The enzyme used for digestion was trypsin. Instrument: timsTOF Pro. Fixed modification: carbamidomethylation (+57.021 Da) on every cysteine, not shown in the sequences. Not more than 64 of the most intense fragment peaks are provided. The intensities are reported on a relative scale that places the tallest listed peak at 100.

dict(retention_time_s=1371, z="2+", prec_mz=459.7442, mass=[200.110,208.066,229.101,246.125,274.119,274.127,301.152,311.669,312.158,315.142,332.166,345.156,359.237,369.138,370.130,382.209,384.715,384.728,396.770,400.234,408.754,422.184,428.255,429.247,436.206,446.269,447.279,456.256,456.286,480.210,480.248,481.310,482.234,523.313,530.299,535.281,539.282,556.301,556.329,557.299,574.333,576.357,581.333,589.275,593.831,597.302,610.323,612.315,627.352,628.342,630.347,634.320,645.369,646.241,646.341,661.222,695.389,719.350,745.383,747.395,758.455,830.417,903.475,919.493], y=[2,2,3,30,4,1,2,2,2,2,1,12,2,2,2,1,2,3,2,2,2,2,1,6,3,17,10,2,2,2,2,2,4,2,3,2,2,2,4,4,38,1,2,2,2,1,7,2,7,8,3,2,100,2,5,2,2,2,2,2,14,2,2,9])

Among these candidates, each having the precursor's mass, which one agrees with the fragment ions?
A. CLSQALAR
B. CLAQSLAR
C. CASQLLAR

Candidate B.

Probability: 0.99
Ion assignments: 246.13 = a2, 274.12 = b2, 345.16 = b3, 359.24 = y3, 428.26 = y4-H2O, 429.25 = y4-NH3, 446.27 = y4, 556.33 = y5-H2O, 557.30 = y5-NH3, 574.33 = y5, 627.35 = y6-H2O, 628.34 = y6-NH3, 645.37 = y6, 758.46 = y7